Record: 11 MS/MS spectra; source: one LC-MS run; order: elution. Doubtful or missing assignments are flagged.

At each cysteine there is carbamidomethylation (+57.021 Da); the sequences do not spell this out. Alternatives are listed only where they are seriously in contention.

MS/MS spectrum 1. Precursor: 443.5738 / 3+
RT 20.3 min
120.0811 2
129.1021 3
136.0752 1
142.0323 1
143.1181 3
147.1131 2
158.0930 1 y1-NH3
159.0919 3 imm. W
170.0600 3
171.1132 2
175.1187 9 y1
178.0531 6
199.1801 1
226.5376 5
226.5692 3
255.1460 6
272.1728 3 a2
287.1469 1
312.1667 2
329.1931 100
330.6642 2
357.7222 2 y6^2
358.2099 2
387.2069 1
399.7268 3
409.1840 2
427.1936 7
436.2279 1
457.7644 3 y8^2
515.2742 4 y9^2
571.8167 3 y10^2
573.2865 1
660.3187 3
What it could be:
1. WIDAETRPGKR [0.95]
Bond coverage: 5 of 10
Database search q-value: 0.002
Protein: Peptidase M3 (CBS1_07060, A0AAE5XCE6)
Order not shown by the fragments: A4-E5, T6-K10

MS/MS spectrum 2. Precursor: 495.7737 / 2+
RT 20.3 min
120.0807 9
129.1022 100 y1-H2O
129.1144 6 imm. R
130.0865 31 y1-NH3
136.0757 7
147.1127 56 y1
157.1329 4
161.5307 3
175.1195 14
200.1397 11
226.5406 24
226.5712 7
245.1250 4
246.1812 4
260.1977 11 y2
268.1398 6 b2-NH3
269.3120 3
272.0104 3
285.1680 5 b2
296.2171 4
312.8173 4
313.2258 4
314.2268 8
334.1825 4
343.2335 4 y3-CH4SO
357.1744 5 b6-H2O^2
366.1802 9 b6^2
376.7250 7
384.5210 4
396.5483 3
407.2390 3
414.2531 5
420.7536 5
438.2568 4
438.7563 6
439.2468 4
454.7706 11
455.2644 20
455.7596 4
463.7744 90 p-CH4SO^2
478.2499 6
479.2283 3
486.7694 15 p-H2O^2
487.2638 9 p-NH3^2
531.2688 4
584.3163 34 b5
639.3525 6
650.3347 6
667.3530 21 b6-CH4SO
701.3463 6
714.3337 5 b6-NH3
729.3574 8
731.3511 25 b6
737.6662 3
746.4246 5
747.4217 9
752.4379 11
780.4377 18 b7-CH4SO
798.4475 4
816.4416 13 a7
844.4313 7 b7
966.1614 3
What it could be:
1. QRVAEM[Oxidation]IK [0.98]
Bond coverage: 4 of 7
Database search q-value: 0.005
Order not shown by the fragments: Q1-R2, V3-E5

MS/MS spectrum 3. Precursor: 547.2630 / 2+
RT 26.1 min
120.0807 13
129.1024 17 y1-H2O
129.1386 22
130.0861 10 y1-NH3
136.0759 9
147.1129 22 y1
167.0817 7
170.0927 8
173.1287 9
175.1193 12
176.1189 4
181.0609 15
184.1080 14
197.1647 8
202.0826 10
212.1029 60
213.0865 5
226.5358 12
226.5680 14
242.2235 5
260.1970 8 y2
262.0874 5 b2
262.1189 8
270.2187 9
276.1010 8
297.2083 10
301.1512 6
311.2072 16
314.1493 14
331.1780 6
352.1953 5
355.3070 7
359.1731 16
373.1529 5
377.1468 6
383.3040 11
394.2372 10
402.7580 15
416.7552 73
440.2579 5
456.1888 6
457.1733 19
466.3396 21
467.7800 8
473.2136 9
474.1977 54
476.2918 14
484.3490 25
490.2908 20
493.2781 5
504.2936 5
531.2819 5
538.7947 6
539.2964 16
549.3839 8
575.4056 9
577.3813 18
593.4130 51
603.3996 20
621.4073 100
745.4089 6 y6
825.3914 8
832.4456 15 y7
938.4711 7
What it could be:
1. NM[Oxidation]SNEELLK [0.90]
Bond coverage: 4 of 8
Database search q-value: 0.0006
Protein: Large ribosomal subunit protein uL29 (rpmC, A0ABX5QSJ6)
Order not shown by the fragments: N1-M2, N4-L7

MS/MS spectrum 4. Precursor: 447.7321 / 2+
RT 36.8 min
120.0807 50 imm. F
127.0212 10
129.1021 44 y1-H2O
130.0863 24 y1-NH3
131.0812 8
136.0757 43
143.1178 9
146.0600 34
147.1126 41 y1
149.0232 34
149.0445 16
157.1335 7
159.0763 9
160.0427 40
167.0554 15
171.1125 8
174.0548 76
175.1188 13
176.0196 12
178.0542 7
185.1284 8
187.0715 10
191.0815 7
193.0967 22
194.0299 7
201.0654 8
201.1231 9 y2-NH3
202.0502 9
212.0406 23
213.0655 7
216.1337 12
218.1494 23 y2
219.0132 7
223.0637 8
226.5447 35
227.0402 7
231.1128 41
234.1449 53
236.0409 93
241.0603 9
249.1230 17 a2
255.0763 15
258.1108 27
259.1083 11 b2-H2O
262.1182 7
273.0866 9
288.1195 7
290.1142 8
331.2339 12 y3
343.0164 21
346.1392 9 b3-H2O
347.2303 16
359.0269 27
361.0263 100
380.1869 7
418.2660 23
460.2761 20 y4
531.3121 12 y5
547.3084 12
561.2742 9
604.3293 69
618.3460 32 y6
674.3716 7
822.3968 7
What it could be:
1. EFSAELAK [0.98]
Bond coverage: 6 of 7
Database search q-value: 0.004
Protein: ATP synthase subunit c (atpE, A0ABX5QTZ1)
Order not shown by the fragments: E1-F2

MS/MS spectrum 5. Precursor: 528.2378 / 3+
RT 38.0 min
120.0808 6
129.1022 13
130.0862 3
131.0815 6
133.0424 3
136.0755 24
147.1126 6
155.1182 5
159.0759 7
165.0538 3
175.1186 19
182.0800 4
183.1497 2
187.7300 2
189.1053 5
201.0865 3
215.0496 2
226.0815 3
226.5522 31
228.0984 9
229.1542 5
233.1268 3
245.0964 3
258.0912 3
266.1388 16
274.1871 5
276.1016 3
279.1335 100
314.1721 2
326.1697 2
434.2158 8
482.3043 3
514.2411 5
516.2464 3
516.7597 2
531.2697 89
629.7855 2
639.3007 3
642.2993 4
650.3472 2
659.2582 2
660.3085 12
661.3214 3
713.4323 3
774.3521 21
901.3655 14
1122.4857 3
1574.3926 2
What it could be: none found

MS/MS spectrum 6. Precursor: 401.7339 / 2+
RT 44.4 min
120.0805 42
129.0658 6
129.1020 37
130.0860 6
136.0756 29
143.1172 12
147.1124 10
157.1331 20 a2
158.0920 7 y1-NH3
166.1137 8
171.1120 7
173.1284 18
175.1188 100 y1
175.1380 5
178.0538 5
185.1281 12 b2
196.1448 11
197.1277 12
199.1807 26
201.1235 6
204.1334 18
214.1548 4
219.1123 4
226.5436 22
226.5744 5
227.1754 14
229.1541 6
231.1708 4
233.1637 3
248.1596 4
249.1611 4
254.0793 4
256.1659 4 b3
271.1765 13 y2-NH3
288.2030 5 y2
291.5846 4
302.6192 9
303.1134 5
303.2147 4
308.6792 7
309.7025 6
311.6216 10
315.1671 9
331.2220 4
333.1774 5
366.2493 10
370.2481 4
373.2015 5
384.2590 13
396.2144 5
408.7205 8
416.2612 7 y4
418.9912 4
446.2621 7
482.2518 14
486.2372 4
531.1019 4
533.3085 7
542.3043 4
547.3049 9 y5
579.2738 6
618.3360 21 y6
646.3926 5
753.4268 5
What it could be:
1. ALAMGALR [0.95]
Bond coverage: 5 of 7
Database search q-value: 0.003
Protein: Probable butyrate kinase (buk, A0ABX5QPX2)
Order not shown by the fragments: A1-L2, G5-A6

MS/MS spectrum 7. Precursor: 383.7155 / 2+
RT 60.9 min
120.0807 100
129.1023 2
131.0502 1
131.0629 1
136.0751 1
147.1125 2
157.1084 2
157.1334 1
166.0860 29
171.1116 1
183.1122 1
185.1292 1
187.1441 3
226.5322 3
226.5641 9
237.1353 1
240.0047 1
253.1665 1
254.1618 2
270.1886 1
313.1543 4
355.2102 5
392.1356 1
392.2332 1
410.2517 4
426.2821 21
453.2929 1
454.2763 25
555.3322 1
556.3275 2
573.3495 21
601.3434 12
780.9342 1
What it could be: unassigned

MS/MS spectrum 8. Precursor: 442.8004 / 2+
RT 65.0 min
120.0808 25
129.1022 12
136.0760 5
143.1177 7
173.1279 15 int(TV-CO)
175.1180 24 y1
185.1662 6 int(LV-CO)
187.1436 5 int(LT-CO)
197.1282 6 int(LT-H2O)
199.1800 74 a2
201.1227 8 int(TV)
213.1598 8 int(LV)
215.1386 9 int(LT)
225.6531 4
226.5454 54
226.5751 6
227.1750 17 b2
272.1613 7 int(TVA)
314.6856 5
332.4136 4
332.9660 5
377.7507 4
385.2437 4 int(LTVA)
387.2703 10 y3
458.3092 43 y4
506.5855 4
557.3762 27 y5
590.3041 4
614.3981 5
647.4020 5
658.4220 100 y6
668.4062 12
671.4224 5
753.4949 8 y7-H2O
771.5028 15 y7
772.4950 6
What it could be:
1. LLTVALVR [0.98]
Bond coverage: 6 of 7
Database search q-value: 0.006
Protein: Fic family protein (CBS1_08700, A0ABX5QTR1)
Order not shown by the fragments: L6-V7

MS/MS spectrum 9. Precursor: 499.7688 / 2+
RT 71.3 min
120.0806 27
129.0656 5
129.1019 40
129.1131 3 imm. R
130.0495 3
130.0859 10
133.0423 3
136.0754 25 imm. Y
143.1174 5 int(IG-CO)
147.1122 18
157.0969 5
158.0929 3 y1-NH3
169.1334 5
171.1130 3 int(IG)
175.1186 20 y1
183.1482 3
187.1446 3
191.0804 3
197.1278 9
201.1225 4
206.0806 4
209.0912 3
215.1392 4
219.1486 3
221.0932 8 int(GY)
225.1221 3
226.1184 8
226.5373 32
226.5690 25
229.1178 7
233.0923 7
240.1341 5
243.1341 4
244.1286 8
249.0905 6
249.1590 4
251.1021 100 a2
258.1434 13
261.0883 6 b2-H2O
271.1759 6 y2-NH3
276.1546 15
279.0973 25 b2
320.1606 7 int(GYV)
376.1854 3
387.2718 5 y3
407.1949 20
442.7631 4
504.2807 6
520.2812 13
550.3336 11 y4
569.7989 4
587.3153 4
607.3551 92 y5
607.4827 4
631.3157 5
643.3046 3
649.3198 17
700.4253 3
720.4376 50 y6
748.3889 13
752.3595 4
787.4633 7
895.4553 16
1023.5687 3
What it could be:
1. DYIGYVLR [0.90]
Bond coverage: 5 of 7
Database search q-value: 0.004
Protein: DUF3307 domain-containing protein (CBS1_08050, A0ABX5QT48)
Order not shown by the fragments: D1-Y2, V6-L7
Probable second peptide in the scan: M[Oxidation]TLDKFVEIMEK [z=3] - y1 147.1122, b2 249.0905, y2 276.1546, y3 407.1949, y4 520.2812, y5 649.3198, y6 748.3889, b6 752.3595, y7 895.4553

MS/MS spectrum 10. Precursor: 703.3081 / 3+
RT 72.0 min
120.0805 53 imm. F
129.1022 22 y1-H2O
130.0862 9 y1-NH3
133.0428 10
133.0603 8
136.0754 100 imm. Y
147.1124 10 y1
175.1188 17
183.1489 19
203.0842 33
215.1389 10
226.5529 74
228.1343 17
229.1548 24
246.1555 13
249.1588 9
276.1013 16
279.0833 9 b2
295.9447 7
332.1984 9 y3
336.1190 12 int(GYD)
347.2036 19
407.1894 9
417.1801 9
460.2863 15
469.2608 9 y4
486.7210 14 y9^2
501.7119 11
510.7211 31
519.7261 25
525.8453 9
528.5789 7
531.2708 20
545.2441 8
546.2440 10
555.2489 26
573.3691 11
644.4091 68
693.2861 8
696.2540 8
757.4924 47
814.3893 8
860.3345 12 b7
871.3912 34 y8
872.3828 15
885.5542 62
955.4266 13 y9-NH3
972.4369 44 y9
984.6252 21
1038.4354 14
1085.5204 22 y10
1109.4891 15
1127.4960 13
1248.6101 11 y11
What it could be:
1. MM[Oxidation]GYDVFYLTGTDEHGQK [0.50]
2. M[Oxidation]MGYDVFYLTGTDEHGQK [0.35]
Protein: Methionine--tRNA ligase (metG, A0ABX5QQR1)

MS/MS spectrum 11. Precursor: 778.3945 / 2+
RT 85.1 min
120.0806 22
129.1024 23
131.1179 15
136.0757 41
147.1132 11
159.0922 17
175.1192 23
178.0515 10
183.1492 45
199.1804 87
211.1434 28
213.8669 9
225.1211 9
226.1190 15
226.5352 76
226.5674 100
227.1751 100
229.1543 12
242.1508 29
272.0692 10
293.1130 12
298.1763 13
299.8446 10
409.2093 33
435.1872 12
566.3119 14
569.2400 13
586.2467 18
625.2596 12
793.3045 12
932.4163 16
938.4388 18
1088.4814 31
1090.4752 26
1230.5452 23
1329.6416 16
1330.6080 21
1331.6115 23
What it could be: no confident match

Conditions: The origin of the sample is Fervidobacterium changbaicum. Comparative shotgun proteomics of the thermophilic bacterium Fervidobacterium changbaicum CBS-1 grown anaerobically on chicken feather or glucose as sole carbon source. Cellular proteome and exoproteome were analysed to find enzymes involved in feather keratin degradation. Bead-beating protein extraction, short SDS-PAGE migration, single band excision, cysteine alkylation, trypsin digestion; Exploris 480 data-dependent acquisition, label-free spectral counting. The sample: strain: CBS-1; genome: CP026721. For digestion, trypsin was used. Instrument | Orbitrap Exploris 480.